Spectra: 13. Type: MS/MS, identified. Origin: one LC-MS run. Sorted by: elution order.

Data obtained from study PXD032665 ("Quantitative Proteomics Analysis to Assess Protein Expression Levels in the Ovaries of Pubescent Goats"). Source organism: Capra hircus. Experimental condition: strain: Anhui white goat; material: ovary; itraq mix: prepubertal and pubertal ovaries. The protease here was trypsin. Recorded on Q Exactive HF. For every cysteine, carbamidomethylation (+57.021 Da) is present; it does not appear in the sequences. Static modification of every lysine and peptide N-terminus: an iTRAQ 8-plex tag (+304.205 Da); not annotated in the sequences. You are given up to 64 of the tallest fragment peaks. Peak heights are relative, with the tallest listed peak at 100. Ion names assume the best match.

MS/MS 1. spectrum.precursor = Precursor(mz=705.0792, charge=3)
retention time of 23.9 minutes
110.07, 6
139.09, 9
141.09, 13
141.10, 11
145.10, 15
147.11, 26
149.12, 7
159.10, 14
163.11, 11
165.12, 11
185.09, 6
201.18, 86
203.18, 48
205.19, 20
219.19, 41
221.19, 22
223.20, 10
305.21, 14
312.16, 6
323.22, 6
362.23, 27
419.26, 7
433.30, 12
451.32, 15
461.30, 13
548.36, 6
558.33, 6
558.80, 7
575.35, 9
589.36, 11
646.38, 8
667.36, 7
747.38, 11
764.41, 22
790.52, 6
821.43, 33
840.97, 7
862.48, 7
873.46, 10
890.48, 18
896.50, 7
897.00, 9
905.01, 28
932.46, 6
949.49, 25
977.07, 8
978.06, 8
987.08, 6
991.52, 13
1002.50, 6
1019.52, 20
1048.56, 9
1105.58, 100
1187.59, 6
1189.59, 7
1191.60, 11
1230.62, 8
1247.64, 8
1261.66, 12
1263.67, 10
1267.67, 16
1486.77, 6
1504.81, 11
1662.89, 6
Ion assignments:
m/z 451.32: y1
m/z 419.26: b1
m/z 575.35: b2
m/z 890.48: b4
m/z 1019.52: b5
m/z 558.80: b6++
m/z 1230.62: b7
m/z 1662.89: b8
m/z 433.30: y1-H2O
m/z 558.33: b2-NH3
m/z 873.46: b4-NH3
m/z 1002.50: b5-NH3
m/z 862.48: a4
m/z 991.52: a5
Putative IDs: {"NRWEEPNKK": "90%"}
Precursor mass error: -2.4 ppm; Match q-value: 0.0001; Neutral mass: 2112.216 Da

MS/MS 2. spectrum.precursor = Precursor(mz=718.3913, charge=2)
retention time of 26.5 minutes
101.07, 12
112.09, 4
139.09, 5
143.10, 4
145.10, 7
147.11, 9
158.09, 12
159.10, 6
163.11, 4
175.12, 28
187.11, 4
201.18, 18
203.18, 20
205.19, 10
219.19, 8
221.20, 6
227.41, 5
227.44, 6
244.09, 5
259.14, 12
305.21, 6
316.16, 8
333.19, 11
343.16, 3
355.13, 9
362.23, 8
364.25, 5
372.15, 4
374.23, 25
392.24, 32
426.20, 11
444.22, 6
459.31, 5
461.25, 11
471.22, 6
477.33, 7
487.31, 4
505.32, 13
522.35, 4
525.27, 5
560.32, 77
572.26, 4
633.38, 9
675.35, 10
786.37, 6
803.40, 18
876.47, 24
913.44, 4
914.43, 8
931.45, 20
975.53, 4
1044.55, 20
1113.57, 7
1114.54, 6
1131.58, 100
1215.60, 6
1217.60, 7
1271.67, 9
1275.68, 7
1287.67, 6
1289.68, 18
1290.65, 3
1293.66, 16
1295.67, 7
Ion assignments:
m/z 175.12: y1
m/z 333.19: y3
m/z 461.25: y4
m/z 560.32: y5
m/z 675.35: y6
m/z 803.40: y7
m/z 931.45: y8
m/z 1044.55: y9
m/z 392.24: b1
m/z 505.32: b2
m/z 633.38: b3
m/z 876.47: b5
m/z 975.53: b6
m/z 158.09: y1-NH3
m/z 259.14: y2-NH3
m/z 316.16: y3-NH3
m/z 444.22: y4-NH3
m/z 786.37: y7-NH3
m/z 913.44: y8-H2O
m/z 914.43: y8-NH3
m/z 487.31: b2-H2O
m/z 364.25: a1
m/z 477.33: a2
m/z 244.09: internal-QD
m/z 343.16: internal-QDV
m/z 101.07: immonium Q
m/z 112.09: immonium R-NH3
Putative IDs: {"SIQQDVQGTR": "99%"}
Precursor mass error: -3.7 ppm; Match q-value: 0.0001; Neutral mass: 1434.768 Da

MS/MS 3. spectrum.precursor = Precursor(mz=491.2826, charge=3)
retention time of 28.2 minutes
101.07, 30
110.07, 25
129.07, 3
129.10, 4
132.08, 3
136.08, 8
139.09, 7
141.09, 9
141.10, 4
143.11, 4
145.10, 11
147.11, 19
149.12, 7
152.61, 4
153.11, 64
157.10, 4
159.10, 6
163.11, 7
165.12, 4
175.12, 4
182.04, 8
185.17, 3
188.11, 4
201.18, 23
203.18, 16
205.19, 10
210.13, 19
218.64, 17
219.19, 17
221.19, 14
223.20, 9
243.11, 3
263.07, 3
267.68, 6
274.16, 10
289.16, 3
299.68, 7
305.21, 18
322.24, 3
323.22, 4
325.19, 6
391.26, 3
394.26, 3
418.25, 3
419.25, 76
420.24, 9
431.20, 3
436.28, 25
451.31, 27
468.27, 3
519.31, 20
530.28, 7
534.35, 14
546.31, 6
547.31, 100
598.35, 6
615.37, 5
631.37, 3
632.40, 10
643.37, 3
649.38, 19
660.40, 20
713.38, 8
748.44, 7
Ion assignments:
m/z 451.31: y1
m/z 598.35: y2
m/z 299.68: y2++
m/z 713.38: y3
m/z 419.25: b1
m/z 547.31: b2
m/z 660.40: b3
m/z 534.35: y2-CH4SO
m/z 267.68: y2-CH4SO++
m/z 649.38: y3-CH4SO
m/z 748.44: y4-CH4SO
m/z 530.28: b2-NH3
m/z 643.37: b3-NH3
m/z 391.26: a1
m/z 519.31: a2
m/z 632.40: a3
m/z 101.07: immonium Q
m/z 305.21: whole tag
Putative IDs: {"NQLVDM[+15.9949]K": "99%"}
Precursor mass error: -4.5 ppm; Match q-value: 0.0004; Neutral mass: 1470.826 Da

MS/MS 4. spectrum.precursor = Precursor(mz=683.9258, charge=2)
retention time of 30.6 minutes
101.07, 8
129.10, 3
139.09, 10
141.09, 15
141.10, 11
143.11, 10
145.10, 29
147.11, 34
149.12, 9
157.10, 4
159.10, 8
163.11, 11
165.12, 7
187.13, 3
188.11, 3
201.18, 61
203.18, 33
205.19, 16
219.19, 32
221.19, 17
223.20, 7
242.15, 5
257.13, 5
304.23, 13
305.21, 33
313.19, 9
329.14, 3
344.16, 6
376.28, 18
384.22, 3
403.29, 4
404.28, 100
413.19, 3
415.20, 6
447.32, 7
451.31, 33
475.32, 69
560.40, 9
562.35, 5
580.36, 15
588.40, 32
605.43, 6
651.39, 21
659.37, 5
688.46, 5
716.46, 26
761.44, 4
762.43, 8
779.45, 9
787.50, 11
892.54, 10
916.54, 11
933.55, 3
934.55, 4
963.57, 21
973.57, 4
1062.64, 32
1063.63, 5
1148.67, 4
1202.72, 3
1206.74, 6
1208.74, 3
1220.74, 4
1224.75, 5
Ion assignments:
m/z 451.31: y1
m/z 580.36: y2
m/z 651.39: y3
m/z 779.45: y4
m/z 892.54: y5
m/z 963.57: y6
m/z 404.28: b1
m/z 475.32: b2
m/z 588.40: b3
m/z 716.46: b4
m/z 787.50: b5
m/z 916.54: b6
m/z 562.35: y2-H2O
m/z 761.44: y4-H2O
m/z 762.43: y4-NH3
m/z 376.28: a1
m/z 447.32: a2
m/z 560.40: a3
m/z 688.46: a4
m/z 242.15: internal-LQ
m/z 313.19: internal-ALQ
m/z 329.14: internal-QAE
m/z 384.22: internal-ALQA
m/z 101.07: immonium Q
m/z 305.21: whole tag
Putative IDs: {"VALQAEK": "99%"}
Precursor mass error: -5.2 ppm; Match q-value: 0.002; Neutral mass: 1365.837 Da

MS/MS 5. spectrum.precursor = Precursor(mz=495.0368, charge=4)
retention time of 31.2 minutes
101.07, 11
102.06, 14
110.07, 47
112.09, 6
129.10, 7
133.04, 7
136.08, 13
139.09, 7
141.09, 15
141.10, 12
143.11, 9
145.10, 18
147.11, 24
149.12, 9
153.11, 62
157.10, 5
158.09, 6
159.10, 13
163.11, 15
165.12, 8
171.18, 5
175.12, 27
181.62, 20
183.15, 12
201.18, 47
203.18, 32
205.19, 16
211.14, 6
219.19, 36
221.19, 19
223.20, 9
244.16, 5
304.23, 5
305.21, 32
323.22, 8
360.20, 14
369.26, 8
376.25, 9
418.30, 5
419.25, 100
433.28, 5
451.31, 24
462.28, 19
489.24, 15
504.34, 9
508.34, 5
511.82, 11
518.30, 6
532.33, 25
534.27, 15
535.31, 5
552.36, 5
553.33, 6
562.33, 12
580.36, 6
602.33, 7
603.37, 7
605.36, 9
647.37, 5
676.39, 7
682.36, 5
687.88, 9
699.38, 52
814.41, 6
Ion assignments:
m/z 175.12: y1
m/z 360.20: y3
m/z 489.24: y4
m/z 602.33: y5
m/z 699.38: y6
m/z 814.41: y7
m/z 687.88: y10++
m/z 419.25: b1
m/z 532.33: b2
m/z 603.37: b3
m/z 158.09: y1-NH3
m/z 682.36: y6-NH3
m/z 504.34: a2
m/z 605.36: internal-GKD
m/z 676.39: internal-AGKD
m/z 101.07: immonium Q
m/z 102.06: immonium E
m/z 112.09: immonium R-NH3
Putative IDs: {"NIAAGKDPLEGQR": "99%"}
Precursor mass error: -4.2 ppm; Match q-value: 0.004; Neutral mass: 1976.118 Da

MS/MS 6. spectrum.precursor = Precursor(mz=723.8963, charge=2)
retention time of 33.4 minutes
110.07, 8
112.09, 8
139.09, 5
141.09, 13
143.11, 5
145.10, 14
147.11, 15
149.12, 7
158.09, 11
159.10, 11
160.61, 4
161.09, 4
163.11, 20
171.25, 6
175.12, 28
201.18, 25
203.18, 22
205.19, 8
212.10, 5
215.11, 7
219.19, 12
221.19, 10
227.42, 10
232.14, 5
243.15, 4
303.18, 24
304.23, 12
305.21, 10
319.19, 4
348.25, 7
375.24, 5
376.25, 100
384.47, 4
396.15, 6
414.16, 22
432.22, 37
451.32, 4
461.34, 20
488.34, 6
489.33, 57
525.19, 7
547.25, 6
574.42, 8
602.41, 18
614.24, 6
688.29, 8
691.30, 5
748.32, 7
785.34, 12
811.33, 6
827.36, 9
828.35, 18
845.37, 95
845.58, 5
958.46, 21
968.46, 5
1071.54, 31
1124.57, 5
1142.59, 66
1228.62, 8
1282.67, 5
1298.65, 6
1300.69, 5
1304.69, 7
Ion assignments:
m/z 175.12: y1
m/z 232.14: y2
m/z 303.18: y3
m/z 432.22: y4
m/z 547.25: y5
m/z 691.30: y7
m/z 748.32: y8
m/z 845.37: y9
m/z 958.46: y10
m/z 1071.54: y11
m/z 376.25: b1
m/z 489.33: b2
m/z 602.41: b3
m/z 158.09: y1-NH3
m/z 215.11: y2-NH3
m/z 827.36: y9-H2O
m/z 828.35: y9-NH3
m/z 348.25: a1
m/z 461.34: a2
m/z 574.42: a3
m/z 212.10: internal-PGG
m/z 112.09: immonium R-NH3
Putative IDs: {"ALLPGGSDEAGR": "99%"}
Precursor mass error: -0.0 ppm; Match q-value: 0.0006; Neutral mass: 1445.778 Da

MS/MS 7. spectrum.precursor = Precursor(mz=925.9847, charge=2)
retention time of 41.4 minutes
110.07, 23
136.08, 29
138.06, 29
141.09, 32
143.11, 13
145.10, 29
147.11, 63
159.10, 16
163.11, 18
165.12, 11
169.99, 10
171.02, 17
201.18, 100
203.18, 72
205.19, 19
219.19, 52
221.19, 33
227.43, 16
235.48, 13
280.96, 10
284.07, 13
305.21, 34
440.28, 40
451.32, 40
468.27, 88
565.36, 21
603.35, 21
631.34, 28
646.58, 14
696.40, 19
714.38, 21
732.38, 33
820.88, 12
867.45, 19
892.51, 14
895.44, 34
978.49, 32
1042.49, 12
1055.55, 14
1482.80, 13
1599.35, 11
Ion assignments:
m/z 451.32: y1
m/z 565.36: y2
m/z 696.40: y3
m/z 468.27: b1
m/z 631.34: b2
m/z 732.38: b3
m/z 895.44: b4
m/z 1042.49: b5
m/z 892.51: y5-CH4SO
m/z 714.38: b3-H2O
m/z 440.28: a1
m/z 603.35: a2
m/z 867.45: a4
m/z 136.08: immonium Y
m/z 305.21: whole tag
Putative IDs: {"YYTYM[+15.9949]IMNK": "99%"}
Precursor mass error: -1.0 ppm; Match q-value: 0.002; Neutral mass: 1849.955 Da

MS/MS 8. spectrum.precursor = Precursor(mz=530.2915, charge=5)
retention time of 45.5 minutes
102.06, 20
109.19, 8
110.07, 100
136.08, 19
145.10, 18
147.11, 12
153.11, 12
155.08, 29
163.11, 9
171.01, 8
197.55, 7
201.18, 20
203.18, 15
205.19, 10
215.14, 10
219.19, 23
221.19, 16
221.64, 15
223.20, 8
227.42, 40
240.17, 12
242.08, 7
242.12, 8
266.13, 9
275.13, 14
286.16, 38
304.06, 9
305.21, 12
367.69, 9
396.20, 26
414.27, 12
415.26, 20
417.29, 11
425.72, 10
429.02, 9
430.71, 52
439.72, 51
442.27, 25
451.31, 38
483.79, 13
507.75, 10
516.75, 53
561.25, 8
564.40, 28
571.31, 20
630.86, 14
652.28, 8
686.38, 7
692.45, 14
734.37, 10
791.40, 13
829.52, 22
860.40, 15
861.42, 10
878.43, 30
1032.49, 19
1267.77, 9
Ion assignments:
m/z 451.31: y1
m/z 564.40: y2
m/z 692.45: y3
m/z 829.52: y4
m/z 415.26: y4++
m/z 483.79: y5++
m/z 630.86: y7++
m/z 442.27: b1
m/z 221.64: b1++
m/z 571.31: b2
m/z 286.16: b2++
m/z 734.37: b3
m/z 367.69: b3++
m/z 791.40: b4
m/z 396.20: b4++
m/z 878.43: b5
m/z 439.72: b5++
m/z 1032.49: b7
m/z 516.75: b7++
m/z 686.38: y8-H2O++
m/z 430.71: b5-H2O++
m/z 507.75: b7-H2O++
m/z 414.27: a1
m/z 155.08: internal-PG
m/z 266.13: internal-HQ
m/z 561.25: internal-EFFH
m/z 102.06: immonium E
m/z 110.07: immonium H
m/z 136.08: immonium Y
m/z 305.21: whole tag
Putative IDs: {"HEYGSPGILEFFHHQLK": "99%"}
Precursor mass error: +1.6 ppm; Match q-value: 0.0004; Neutral mass: 2646.421 Da

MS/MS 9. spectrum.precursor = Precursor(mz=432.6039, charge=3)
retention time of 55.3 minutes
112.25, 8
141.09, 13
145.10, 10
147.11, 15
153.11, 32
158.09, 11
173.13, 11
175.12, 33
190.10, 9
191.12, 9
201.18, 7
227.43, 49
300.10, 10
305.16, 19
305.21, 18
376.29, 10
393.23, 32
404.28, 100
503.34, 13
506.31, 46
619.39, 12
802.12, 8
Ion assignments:
m/z 175.12: y1
m/z 393.23: y3
m/z 506.31: y4
m/z 619.39: y5
m/z 404.28: b1
m/z 503.34: b2
m/z 158.09: y1-NH3
m/z 305.16: y2-NH3
m/z 376.29: a1
Putative IDs: {"VVSSILAFR": "99%"}
Precursor mass error: -1.3 ppm; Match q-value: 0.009; Neutral mass: 1294.790 Da

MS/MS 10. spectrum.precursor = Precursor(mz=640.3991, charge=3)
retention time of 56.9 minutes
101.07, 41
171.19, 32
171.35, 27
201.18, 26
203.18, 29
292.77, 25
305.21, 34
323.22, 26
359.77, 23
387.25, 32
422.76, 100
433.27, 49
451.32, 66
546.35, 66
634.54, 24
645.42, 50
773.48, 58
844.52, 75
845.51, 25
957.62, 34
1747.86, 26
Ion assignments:
m/z 451.32: y1
m/z 433.27: b1
m/z 546.35: b2
m/z 645.42: b3
m/z 773.48: b4
m/z 844.52: b5
m/z 957.62: b6
m/z 101.07: immonium Q
m/z 305.21: whole tag
Putative IDs: {"QLVQALQAALQK": "99%"}
Precursor mass error: -3.7 ppm; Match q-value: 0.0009; Neutral mass: 1918.175 Da

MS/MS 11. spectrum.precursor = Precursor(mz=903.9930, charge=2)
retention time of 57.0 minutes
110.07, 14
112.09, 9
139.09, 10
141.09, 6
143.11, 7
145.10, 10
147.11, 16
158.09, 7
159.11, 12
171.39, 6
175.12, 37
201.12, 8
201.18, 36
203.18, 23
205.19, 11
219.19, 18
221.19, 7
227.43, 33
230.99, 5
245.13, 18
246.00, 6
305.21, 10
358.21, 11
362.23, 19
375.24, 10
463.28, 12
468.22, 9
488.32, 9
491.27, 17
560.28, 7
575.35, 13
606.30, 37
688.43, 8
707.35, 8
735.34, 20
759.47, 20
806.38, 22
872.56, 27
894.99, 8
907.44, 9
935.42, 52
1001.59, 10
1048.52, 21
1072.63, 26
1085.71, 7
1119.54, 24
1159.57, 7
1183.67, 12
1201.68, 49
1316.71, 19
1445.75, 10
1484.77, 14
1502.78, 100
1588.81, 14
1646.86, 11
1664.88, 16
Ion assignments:
m/z 175.12: y1
m/z 375.24: y3
m/z 488.32: y4
m/z 575.35: y5
m/z 688.43: y6
m/z 759.47: y7
m/z 872.56: y8
m/z 1001.59: y9
m/z 1072.63: y10
m/z 1201.68: y11
m/z 1316.71: y12
m/z 1445.75: y13
m/z 362.23: b1
m/z 491.27: b2
m/z 606.30: b3
m/z 735.34: b4
m/z 806.38: b5
m/z 935.42: b6
m/z 1048.52: b7
m/z 1119.54: b8
m/z 158.09: y1-NH3
m/z 245.13: y2-NH3
m/z 358.21: y3-NH3
m/z 1183.67: y11-H2O
m/z 463.28: a2
m/z 707.35: a4
m/z 894.99: precursor-H2O++
m/z 201.12: internal-LS
m/z 112.09: immonium R-NH3
m/z 305.21: whole tag
Putative IDs: {"GEDEAELALSLLSR": "99%"}
Precursor mass error: +2.0 ppm; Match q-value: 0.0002; Neutral mass: 1805.971 Da

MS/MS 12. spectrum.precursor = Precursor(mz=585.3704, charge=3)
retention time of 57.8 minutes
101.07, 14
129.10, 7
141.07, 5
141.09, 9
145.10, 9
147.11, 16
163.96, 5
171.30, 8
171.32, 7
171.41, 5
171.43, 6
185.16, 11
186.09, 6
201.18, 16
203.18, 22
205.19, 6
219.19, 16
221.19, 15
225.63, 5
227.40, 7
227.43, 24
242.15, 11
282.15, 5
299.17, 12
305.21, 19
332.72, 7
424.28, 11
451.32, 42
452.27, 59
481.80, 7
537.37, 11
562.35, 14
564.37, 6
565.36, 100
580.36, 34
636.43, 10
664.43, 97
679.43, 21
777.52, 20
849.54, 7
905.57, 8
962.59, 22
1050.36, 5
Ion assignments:
m/z 451.32: y1
m/z 580.36: y2
m/z 679.43: y3
m/z 849.54: y5
m/z 452.27: b1
m/z 565.36: b2
m/z 664.43: b3
m/z 777.52: b4
m/z 905.57: b5
m/z 962.59: b6
m/z 562.35: y2-H2O
m/z 424.28: a1
m/z 537.37: a2
m/z 636.43: a3
m/z 186.09: internal-QG
m/z 242.15: internal-LQ
m/z 101.07: immonium Q
m/z 305.21: whole tag
Putative IDs: {"FLVLQGLVEK": "99%"}
Precursor mass error: -4.0 ppm; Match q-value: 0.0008; Neutral mass: 1753.089 Da

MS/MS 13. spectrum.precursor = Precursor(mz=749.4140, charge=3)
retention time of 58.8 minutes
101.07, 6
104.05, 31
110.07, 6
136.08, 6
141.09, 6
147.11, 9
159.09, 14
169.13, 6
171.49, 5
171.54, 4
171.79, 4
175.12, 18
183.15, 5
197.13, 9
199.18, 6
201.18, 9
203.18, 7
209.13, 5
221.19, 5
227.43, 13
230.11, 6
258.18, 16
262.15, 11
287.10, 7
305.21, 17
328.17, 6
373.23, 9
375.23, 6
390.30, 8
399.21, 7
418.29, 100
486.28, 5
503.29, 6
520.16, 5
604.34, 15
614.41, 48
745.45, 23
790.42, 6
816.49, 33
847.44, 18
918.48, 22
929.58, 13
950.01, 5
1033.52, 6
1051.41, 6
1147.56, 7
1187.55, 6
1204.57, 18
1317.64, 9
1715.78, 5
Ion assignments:
m/z 175.12: y1
m/z 262.15: y2
m/z 375.23: y3
m/z 503.29: y4
m/z 604.34: y5
m/z 790.42: y6
m/z 847.44: y7
m/z 918.48: y8
m/z 1033.52: y9
m/z 1147.56: y10
m/z 1204.57: y11
m/z 1317.64: y12
m/z 418.29: b1
m/z 614.41: b3
m/z 745.45: b4
m/z 816.49: b5
m/z 929.58: b6
m/z 1187.55: y11-NH3
m/z 390.30: a1
m/z 169.13: internal-PV-CO
m/z 197.13: internal-PV
m/z 230.11: internal-TQ
m/z 287.10: internal-GND
m/z 399.21: internal-PVMA
m/z 101.07: immonium Q
m/z 104.05: immonium M
m/z 159.09: immonium W
Putative IDs: {"IPVMALIGNDAGWTQISR": "99%"}
Precursor mass error: +0.3 ppm; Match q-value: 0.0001; Neutral mass: 2245.220 Da